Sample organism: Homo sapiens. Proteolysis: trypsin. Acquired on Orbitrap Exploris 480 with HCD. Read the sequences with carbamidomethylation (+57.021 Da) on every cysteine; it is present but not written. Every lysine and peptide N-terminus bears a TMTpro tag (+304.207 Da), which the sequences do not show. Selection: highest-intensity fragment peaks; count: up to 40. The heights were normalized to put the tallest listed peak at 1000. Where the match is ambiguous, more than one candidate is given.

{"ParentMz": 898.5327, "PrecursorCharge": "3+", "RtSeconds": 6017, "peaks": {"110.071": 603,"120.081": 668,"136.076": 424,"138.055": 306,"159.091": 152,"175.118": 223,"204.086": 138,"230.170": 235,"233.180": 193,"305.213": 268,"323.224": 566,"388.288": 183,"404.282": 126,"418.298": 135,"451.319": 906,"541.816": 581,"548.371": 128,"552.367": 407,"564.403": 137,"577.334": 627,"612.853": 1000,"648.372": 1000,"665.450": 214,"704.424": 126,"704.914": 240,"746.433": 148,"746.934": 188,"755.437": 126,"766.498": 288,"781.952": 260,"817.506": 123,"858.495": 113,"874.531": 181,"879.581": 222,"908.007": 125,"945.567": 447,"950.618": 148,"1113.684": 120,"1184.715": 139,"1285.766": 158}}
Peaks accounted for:
  110.071 immonium H
  136.076 immonium Y
  305.213 whole tag
  451.319 y1+
  541.816 b9++
  552.367 y2+
  577.334 b10++
  612.853 b11++
  648.372 b12++
  665.450 y3+
  704.424 b5+
  704.914 b13++
  746.433 b14-H2O++
  746.934 b14-H2O++ M+1
  755.437 b14++
  766.498 y4+
  781.952 b15-H2O++
  817.506 b6+
  874.531 b7+
  879.581 y5+
  908.007 b17++
  945.567 b8+
  950.618 y6+
  1113.684 y7+
  1184.715 y8+
  1285.766 y9+
Top candidate: ASAGLLGAHAAAITAYALTLTK - high
Chemical formula: C110[13C]14H207N27[15N]4O34; Matched intensity: 73%; Cleavages seen: 17 of 21; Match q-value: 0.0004; Neutral mass: 2692.576 Da; Stretches of unproven order: A1-L5